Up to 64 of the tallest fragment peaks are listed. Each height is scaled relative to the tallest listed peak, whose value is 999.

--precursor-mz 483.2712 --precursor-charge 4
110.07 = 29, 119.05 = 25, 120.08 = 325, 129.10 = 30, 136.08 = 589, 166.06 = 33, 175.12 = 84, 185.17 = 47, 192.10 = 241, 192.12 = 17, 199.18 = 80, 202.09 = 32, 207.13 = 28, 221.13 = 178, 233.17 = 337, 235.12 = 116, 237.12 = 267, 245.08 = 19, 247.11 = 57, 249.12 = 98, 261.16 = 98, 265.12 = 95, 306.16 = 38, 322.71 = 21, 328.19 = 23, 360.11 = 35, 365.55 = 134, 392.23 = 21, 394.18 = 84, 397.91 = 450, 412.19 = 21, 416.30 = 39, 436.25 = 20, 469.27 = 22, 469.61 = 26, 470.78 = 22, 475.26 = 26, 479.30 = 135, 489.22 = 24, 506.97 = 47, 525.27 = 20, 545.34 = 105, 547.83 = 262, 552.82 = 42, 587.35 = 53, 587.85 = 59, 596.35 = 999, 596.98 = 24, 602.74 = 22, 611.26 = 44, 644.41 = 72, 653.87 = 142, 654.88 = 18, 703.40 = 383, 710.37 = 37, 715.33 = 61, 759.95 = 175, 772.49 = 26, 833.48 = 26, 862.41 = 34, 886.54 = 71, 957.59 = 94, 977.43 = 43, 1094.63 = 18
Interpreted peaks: 545.34 -> y4+ | 644.41 -> y5+ +V | 322.71 -> y5++ | 772.49 -> y6+ +K | 886.54 -> y7+ +N | 957.59 -> y8+ +A | 479.30 -> y8++ | 1094.63 -> y9+ +H | 547.83 -> y9++ | 365.55 -> y9+++ | 596.35 -> y10++ +P | 397.91 -> y10+++ | 653.87 -> y11++ +D | 436.25 -> y11+++ | 703.40 -> y12++ +V | 469.27 -> y12+++ | 759.95 -> y13++ +I | 506.97 -> y13+++ | 833.48 -> y14++ +F | 265.12 -> b2+ +YT | 412.19 -> b3+ +F | 525.27 -> b4+ +I | 129.10 -> y1-H2O+ | 470.78 -> y8-NH3++ | 587.35 -> y10-H2O++ | 587.85 -> y10-NH3++ | 247.11 -> b2-H2O+ | 394.18 -> b3-H2O+ | 237.12 -> a2+ | 207.13 -> int. PH-CO | 221.13 -> int. TF-CO | 233.17 -> int. FI-CO | 235.12 -> int. PH | 249.12 -> int. TF | 261.16 -> int. FI | 306.16 -> int. PHA | 328.19 -> int. IVD | 475.26 -> int. FIVD | 110.07 -> imm. H | 120.08 -> imm. F | 136.08 -> imm. Y | 469.61 -> y12+++ M+1
Best hit: YTFIVDPHANKVEIK[Formyl]K
Certainty: 0.75
Also possible: YTFIVDPHANKVEIKK[Formyl], probability 0.10
These differ only in where the modification sits.
From protein: Large ribosomal subunit protein uL23 (rplW, A0A1M6G810)
Protein positions: 26-41

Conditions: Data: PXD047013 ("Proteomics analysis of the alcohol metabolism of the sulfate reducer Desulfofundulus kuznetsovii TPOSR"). organism=Desulfofundulus sp. TPOSR. Cleavage enzyme: trypsin. These are HCD spectra acquired on Orbitrap Exploris 480.